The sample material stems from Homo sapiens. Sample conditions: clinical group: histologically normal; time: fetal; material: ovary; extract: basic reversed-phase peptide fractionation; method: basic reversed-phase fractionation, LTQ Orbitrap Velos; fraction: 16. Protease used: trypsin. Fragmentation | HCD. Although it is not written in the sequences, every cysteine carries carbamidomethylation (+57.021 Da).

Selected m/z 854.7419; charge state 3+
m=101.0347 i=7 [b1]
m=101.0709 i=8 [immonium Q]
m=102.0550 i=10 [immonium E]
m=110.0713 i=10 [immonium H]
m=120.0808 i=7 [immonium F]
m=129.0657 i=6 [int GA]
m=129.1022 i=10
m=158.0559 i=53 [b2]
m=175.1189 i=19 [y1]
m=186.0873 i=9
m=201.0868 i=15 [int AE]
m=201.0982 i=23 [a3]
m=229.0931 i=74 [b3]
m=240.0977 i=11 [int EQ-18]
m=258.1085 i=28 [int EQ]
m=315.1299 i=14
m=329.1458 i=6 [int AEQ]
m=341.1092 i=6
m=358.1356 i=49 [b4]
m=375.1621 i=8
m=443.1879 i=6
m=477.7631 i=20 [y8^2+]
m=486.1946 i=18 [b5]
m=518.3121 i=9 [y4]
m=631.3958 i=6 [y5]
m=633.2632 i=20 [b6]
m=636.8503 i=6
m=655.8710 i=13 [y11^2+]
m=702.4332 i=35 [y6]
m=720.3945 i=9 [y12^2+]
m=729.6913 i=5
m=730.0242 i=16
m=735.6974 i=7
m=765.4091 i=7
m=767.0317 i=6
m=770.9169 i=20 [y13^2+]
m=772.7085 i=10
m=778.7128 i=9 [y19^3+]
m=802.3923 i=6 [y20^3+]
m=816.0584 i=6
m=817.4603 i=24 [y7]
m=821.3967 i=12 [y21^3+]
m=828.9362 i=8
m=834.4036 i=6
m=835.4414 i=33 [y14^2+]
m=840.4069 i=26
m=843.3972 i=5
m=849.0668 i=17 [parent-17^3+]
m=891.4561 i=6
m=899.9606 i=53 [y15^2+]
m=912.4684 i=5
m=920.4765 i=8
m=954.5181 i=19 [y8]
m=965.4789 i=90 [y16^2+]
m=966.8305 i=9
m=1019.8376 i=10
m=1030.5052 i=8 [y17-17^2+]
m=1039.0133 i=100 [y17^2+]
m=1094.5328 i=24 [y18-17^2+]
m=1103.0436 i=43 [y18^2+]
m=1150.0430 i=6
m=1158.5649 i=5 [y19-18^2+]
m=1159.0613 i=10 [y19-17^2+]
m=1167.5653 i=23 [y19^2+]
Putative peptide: (carb)-GGAEQFMEETERSLHDAIMIVR [firm]
Modified residues: carbamylation on the N-terminus; Calculated mass: 2561.2003 Da; From protein: T-complex protein 1 subunit eta (CCT7, Q99832); Location: 376-397